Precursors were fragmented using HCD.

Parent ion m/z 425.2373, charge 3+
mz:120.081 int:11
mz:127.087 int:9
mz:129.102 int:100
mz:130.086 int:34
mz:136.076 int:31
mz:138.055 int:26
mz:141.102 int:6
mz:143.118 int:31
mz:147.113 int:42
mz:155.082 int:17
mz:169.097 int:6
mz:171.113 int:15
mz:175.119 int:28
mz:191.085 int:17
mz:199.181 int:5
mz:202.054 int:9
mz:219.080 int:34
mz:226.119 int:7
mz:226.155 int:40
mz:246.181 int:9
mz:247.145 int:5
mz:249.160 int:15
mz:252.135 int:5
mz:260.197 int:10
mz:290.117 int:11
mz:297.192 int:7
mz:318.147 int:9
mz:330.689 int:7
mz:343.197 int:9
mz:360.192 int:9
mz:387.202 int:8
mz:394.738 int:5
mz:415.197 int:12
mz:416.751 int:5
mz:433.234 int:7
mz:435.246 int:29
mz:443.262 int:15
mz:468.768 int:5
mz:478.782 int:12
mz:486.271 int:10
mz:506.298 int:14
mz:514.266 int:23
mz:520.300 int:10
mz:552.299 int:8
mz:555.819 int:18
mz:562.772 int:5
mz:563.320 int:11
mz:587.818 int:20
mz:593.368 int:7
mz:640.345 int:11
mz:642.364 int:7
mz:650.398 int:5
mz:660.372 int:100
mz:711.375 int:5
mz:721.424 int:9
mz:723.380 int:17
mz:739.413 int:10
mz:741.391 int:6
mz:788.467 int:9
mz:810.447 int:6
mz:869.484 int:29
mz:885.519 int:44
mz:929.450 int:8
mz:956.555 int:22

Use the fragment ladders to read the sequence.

Neutral mass 1272.690 Da (precursor m/z 425.2373, 3+).

y series, read from the C-terminus, starting from water plus a proton (19.018):
y1 147.113: +128.095 = K
y2 246.181: +99.068 = V
y4 506.298: +260.117 = a gap that could be L/I + M(+15.99), or P + Y
y5 563.320: +57.022 = G
y6 660.372: +97.052 = P
y7 788.467: +128.095 = K
y8 885.519: +97.052 = P
y9 956.555: +71.036 = A
Subtract the last y ion from the whole peptide (MH+): 317.14 = residues left unassigned

b ions: N-terminus first, starting mass one proton (1.007):
b2 171.113: +170.106 = a gap that could be A + V, or G + L/I
b3 318.147: +147.034 = M(+15.99)

Partial sequence: (170.106 Da)M(ox)APKPG(260.117 Da)VK.

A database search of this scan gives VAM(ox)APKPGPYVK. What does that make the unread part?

170.106 = VA (calculated 170.106)
260.117 = PY (calculated 260.116)
Total: 1272.690 Da calculated, 1272.690 Da from the precursor.

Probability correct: 99%
Ion assignments:
ion	m/z
int(PG-28)	127.09
y1-18	129.10
y1-17	130.09
imm(Y)	136.08
int(AP-28)	141.10
a2	143.12
y1	147.11
int(PG)	155.08
int(AP)	169.10
b2	171.11
int(AM(ox)-28)	191.09
int(AM(ox))	219.08
int(PK)	226.16
y2	246.18
int(PGP)	252.14
int(AM(ox)A)	290.12
int(APK)	297.19
b3	318.15
y6^2+	330.69
int(PYV)	360.19
y7^2+	394.74
int(PGPY)	415.20
b9^2+	433.23
y8^2+	443.26
y9^2+	478.78
y4	506.30
int(PGPYV)	514.27
y10-64^2+	520.30
y10^2+	552.30
y11-64^2+	555.82
y5	563.32
y11^2+	587.82
int(PKPGPY)	640.35
y6	660.37
y7	788.47
y8	885.52
y9	956.56